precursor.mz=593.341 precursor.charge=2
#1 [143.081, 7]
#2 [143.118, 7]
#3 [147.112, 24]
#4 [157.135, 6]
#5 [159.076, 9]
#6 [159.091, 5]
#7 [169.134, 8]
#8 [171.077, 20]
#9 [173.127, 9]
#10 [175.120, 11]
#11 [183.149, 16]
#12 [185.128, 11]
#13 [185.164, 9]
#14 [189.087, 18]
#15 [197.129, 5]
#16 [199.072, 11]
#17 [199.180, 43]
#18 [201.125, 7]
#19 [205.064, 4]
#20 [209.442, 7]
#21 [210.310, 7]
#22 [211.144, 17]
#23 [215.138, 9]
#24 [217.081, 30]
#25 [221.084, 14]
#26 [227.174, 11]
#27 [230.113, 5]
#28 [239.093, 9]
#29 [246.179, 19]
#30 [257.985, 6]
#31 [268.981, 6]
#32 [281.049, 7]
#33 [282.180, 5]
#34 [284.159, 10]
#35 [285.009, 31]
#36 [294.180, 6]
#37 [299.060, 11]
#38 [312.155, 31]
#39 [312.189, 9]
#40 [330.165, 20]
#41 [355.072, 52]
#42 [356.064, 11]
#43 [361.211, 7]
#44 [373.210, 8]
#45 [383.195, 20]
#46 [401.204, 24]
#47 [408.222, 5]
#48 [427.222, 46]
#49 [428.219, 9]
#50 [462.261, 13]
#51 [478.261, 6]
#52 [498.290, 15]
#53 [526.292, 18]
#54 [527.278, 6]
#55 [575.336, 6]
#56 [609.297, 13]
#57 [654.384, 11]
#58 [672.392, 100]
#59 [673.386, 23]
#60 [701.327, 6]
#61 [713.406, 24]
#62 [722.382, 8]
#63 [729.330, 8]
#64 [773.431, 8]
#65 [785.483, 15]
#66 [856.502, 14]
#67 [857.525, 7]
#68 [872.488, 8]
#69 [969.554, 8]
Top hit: N[Deamidated]TLAIPLTDVK, probability 99%
Formula: C53H92N12O18
Monoisotopic mass: 1184.6653 Da
Backbone bonds with an ion: 9 of 10
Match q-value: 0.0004
From protein: Protein-glutamine gamma-glutamyltransferase 4 (TGM4, P49221)
Protein positions: 611-621
Species: Homo sapiens
Measured neutral mass: 1184.667 Da
Residues the ladder does not order: N1-T2
Peak assignments: y(1) at 147.11; a(2) at 189.09; b(2)-18 at 199.07; b(2) at 217.08; y(2) at 246.18; int. AIP at 282.18; int. PLT-18 at 294.18; b(3)-18 at 312.16; int. PLT at 312.19; b(3) at 330.17; y(3) at 361.21; a(4) at 373.21; b(4)-18 at 383.20; b(4) at 401.20; y(4) at 462.26; y(5) at 575.34; y(6)-18 at 654.38; y(6) at 672.39; y(7) at 785.48; y(8) at 856.50

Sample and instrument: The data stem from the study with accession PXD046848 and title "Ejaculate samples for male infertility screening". The sample material stems from Homo sapiens. Experimental condition: material: spermatozoa; clinical group: healthy normozoospermic fertile. Enzymatic digestion was performed using trypsin. Acquired on Q Exactive HF.